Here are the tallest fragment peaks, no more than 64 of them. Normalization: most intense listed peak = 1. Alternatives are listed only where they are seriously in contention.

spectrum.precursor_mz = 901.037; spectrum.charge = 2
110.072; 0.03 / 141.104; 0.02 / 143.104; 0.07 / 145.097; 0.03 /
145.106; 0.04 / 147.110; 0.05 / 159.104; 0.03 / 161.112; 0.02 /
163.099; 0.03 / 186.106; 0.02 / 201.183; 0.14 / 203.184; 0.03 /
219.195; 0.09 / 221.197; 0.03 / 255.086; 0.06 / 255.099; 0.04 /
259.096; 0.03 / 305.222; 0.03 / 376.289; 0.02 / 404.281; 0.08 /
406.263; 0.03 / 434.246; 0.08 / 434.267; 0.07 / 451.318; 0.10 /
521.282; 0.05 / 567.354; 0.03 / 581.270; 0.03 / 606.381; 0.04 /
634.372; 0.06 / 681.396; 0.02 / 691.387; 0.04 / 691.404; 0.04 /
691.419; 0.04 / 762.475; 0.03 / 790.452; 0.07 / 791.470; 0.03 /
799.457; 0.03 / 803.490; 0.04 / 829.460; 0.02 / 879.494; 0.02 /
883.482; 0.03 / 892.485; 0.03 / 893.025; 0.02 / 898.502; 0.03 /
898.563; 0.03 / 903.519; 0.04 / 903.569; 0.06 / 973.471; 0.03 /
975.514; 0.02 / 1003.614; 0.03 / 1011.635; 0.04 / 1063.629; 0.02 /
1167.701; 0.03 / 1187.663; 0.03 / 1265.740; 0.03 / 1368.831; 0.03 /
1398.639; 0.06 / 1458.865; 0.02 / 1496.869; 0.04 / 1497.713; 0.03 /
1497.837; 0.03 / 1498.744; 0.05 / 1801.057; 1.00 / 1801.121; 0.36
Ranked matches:
1. (itraq8)-ESLGVIVNSFK(itraq8) [probable]
Cleavages seen: 7 of 10
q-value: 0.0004
Precursor neutral mass: 1800.059 Da
Annotation: {"451.32": "y1", "799.46": "y4", "1167.70": "y8", "434.25": "b1", "521.28": "b2", "634.37": "b3", "691.39": "b4", "790.45": "b5", "406.26": "a1", "606.38": "a3", "1801.06": "p"}

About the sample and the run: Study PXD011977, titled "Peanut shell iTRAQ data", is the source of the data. Species of origin: Arachis hypogaea. Experimental condition: run type: fraction series; material: shell; extract: high-pH reversed-phase peptide fraction; itraq channels: mixed treatment conditions. The peptides result from digestion with trypsin. MS instrument: TripleTOF 5600.